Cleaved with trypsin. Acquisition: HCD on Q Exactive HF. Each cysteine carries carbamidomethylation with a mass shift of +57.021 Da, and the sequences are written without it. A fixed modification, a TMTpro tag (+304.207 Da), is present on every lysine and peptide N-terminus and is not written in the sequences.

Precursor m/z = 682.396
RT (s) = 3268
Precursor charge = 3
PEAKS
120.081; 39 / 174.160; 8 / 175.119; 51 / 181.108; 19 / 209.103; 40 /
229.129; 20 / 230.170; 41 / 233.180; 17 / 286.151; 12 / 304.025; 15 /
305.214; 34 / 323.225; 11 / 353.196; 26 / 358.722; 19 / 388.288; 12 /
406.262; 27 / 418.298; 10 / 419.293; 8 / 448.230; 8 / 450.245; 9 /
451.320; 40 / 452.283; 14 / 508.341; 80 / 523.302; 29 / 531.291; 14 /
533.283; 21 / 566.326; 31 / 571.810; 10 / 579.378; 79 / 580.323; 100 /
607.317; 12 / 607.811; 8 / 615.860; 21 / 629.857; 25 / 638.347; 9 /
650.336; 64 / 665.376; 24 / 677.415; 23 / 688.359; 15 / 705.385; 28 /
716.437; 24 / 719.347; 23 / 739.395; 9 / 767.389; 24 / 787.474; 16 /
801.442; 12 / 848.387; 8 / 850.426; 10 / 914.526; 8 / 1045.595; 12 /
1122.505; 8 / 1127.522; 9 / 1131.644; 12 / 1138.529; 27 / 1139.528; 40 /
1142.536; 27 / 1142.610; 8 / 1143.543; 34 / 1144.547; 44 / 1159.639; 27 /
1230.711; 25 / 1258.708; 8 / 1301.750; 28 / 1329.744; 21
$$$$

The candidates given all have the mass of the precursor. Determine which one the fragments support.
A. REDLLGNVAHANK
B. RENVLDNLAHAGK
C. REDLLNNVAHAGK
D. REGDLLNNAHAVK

C, which is REDLLNNVAHAGK. Matches among the b and y ions: 3 for A, 10 for B, 16 for C and 1 for D.

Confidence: 99%
Assignments:
305.214	tag ion
353.196	b_3^2
358.722	y_4^2
451.320	y_1
508.341	y_2
523.302	b_6^2
571.810	b_7-NH3^2
579.378	y_3
580.323	b_7^2
629.857	b_8^2
665.376	b_9^2
688.359	b_3-NH3
705.385	b_3
716.437	y_4
787.474	y_5
801.442	b_4-NH3
914.526	b_5-NH3
1045.595	b_6
1131.644	a_7
1142.610	b_7-NH3
1159.639	b_7
1230.711	a_8
1258.708	b_8
1301.750	a_9
1329.744	b_9